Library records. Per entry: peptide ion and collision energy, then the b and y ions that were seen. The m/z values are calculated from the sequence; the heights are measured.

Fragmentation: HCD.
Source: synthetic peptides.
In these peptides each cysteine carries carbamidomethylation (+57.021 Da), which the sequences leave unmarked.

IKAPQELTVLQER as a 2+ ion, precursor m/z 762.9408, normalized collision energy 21
* 242.186  3333 "b2"
* 313.223  3333 "b3"
* 606.833  6665 "y10(2+)"
* 642.351  6665 "y11(2+)"
* 1212.658  10000 "y10"
* 1283.695  6665 "y11"

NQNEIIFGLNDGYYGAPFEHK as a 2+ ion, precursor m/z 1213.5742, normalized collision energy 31
* 243.109  5898 "b2"
* 284.172  2200 "y2"
* 357.152  700 "b3"
* 486.194  9702 "b4"
* 560.283  1300 "y4"
* 599.278  4399 "b5"
* 657.336  10000 "y5"
* 728.373  1600 "y6"
* 785.394  3799 "y7"
* 948.457  3101 "y8"
* 1168.542  3701 "y10"
* 1283.569  1200 "y11"
* 1397.612  2300 "y12"
* 1567.718  5298 "y14"
* 1714.786  5400 "y15"
* 1827.870  2200 "y16"

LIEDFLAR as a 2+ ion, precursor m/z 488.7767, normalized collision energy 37
* 175.119  2500 "y1"
* 227.175  1200 "b2"
* 246.156  900 "y2"
* 359.240  800 "y3"
* 506.309  5898 "y4"
* 621.336  3000 "y5"
* 750.378  10000 "y6"
* 863.462  1700 "y7"

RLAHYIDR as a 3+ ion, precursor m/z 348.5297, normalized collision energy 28
* 175.119  4700 "y1"
* 239.648  3101 "b4(2+)"
* 270.192  900 "b2"
* 283.650  500 "y4(2+)"
* 290.146  2900 "y2"
* 321.180  500 "b5(2+)"
* 341.230  9902 "b3"
* 352.180  1000 "y5(2+)"
* 387.698  300 "y6(2+)"
* 403.230  7900 "y3"
* 444.240  200 "y7(2+)"
* 478.288  7700 "b4"
* 566.293  10000 "y4"
* 641.352  500 "b5"
* 774.389  300 "y6"

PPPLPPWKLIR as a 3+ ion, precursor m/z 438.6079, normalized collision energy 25
* 175.119  357 "y1"
* 195.113  834 "b2"
* 265.195  357 "y4(2+)"
* 288.203  357 "y2"
* 401.287  1786 "y3"
* 405.250  1667 "b4"
* 406.761  357 "y6(2+)"
* 455.287  7145 "y7(2+)"
* 502.302  595 "b5"
* 511.829  357 "y8(2+)"
* 513.810  119 "b9(2+)"
* 529.382  1310 "y4"
* 560.355  5000 "y9(2+)"
* 608.882  10000 "y10(2+)"
* 715.461  595 "y5"
* 785.434  714 "b7"
* 812.514  834 "y6"
* 909.567  1548 "y7"

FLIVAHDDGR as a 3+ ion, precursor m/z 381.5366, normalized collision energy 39
* 175.119  1700 "y1"
* 232.140  10000 "y2"
* 261.160  400 "b2"
* 300.130  6802 "y5(2+)"
* 335.649  1700 "y6(2+)"
* 347.167  3999 "y3"
* 385.183  300 "y7(2+)"
* 462.194  4399 "y4"
* 599.253  2300 "y5"
* 670.290  3701 "y6"
* 769.359  1700 "y7"

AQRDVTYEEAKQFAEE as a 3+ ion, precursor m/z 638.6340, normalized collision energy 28
* 148.060  10000 "y1"
* 200.103  200 "b2"
* 277.103  1899 "y2"
* 336.177  500 "b6(2+)"
* 348.140  700 "y3"
* 356.204  400 "b3"
* 417.709  600 "b7(2+)"
* 471.231  600 "b4"
* 482.230  1000 "b8(2+)"
* 495.209  200 "y4"
* 546.751  800 "b9(2+)"
* 570.299  2100 "b5"
* 582.270  400 "b10(2+)"
* 623.267  300 "y5"
* 646.318  700 "b11(2+)"
* 671.347  4399 "b6"
* 710.347  3501 "b12(2+)"
* 751.362  1000 "y6"
* 783.881  3101 "b13(2+)"
* 819.400  3301 "b14(2+)"
* 822.399  1400 "y7"
* 834.410  3301 "b7"
* 883.921  2300 "b15(2+)"
* 951.442  1200 "y8"
* 963.453  2300 "b8"
* 1080.484  700 "y9"
* 1092.496  1600 "b9"
* 1163.533  2500 "b10"
* 1243.548  100 "y10"
* 1291.628  500 "b11"

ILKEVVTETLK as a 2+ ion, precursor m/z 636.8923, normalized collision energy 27
* 147.113  800 "y1"
* 227.175  1300 "b2"
* 260.197  400 "y2"
* 355.270  600 "b3"
* 361.245  500 "y3"
* 484.313  1700 "b4"
* 490.287  200 "y4"
* 523.808  10000 "y9(2+)"
* 580.350  2900 "y10(2+)"
* 583.381  700 "b5"
* 591.335  1000 "y5"
* 682.450  500 "b6"
* 690.403  2200 "y6"
* 789.472  2700 "y7"
* 918.514  5298 "y8"
* 1013.588  200 "b9"
* 1046.609  3501 "y9"
* 1159.693  300 "y10"

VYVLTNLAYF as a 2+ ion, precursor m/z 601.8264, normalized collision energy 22
* 166.086  10000 "y1"
* 263.139  1704 "b2"
* 329.150  6250 "y2"
* 362.207  1023 "b3"
* 803.466  1136 "b7"
* 874.503  3977 "b8"
* 1037.567  3181 "b9"

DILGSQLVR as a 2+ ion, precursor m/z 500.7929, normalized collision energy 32
* 175.119  1400 "y1"
* 229.118  4500 "b2"
* 274.187  600 "y2"
* 301.685  200 "y5(2+)"
* 342.202  400 "b3"
* 386.737  800 "y7(2+)"
* 387.271  1000 "y3"
* 399.224  100 "b4"
* 515.330  600 "y4"
* 602.362  1899 "y5"
* 659.383  10000 "y6"
* 772.468  7700 "y7"

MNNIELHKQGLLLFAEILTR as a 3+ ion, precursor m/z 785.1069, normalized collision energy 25
* 175.119  1364 "y1"
* 246.091  1515 "b2"
* 276.167  757 "y2"
* 360.134  2122 "b3"
* 389.251  757 "y3"
* 473.218  1212 "b4"
* 481.787  454 "y8(2+)"
* 502.335  1818 "y4"
* 583.293  757 "b10(2+)"
* 602.260  757 "b5"
* 631.377  2122 "y5"
* 639.835  2424 "b11(2+)"
* 696.377  6362 "b12(2+)"
* 702.414  5303 "y6"
* 715.344  757 "b6"
* 751.459  1515 "y13(2+)"
* 752.919  7271 "b13(2+)"
* 819.988  1666 "y14(2+)"
* 826.453  4092 "b14(2+)"
* 849.483  10000 "y7"
* 852.403  757 "b7"
* 861.972  2273 "b15(2+)"
* 876.530  1212 "y15(2+)"
* 926.493  1061 "b16(2+)"
* 941.051  3333 "y16(2+)"
* 962.567  5908 "y8"
* 983.035  1061 "b17(2+)"
* 997.594  1061 "y17(2+)"
* 1054.615  1061 "y18(2+)"
* 1075.651  2576 "y9"

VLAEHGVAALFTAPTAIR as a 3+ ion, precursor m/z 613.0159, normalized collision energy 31
* 175.119  1000 "y1"
* 213.160  600 "b2"
* 279.174  2600 "y5(2+)"
* 284.197  200 "b3"
* 288.203  200 "y2"
* 314.692  400 "y6(2+)"
* 359.240  500 "y3"
* 389.216  300 "b8(2+)"
* 424.735  400 "b9(2+)"
* 460.288  900 "y4"
* 550.298  400 "b5"
* 554.811  100 "b11(2+)"
* 557.341  10000 "y5"
* 605.335  300 "b12(2+)"
* 607.320  400 "b6"
* 628.378  3000 "y6"
* 706.388  900 "b7"
* 729.425  4500 "y7"
* 777.425  1700 "b8"
* 848.462  4900 "b9"
* 876.494  1801 "y8"
* 961.547  3401 "b10"
* 989.578  200 "y9"
* 1108.615  500 "b11"
* 1209.663  100 "b12"
* 1280.700  100 "b13"

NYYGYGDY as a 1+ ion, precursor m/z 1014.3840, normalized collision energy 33
* 182.081  3601 "y1"
* 278.114  10000 "b2"
* 297.108  3201 "y2"
* 354.130  1801 "y3"
* 441.177  8501 "b3"
* 498.198  2500 "b4"
* 517.193  1400 "y4"
* 574.214  800 "y5"
* 661.262  300 "b5"
* 737.278  1000 "y6"

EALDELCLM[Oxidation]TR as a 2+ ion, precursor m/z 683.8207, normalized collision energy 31
* 175.119  700 "y1"
* 201.087  5801 "b2"
* 276.167  1700 "y2"
* 314.171  700 "b3"
* 348.662  300 "y5(2+)"
* 405.204  600 "y6(2+)"
* 423.202  2400 "y3"
* 429.198  700 "b4"
* 536.286  4299 "y4"
* 558.241  500 "b5"
* 696.317  10000 "y5"
* 809.401  6802 "y6"
* 938.443  4299 "y7"
* 1053.470  7500 "y8"
* 1166.554  2000 "y9"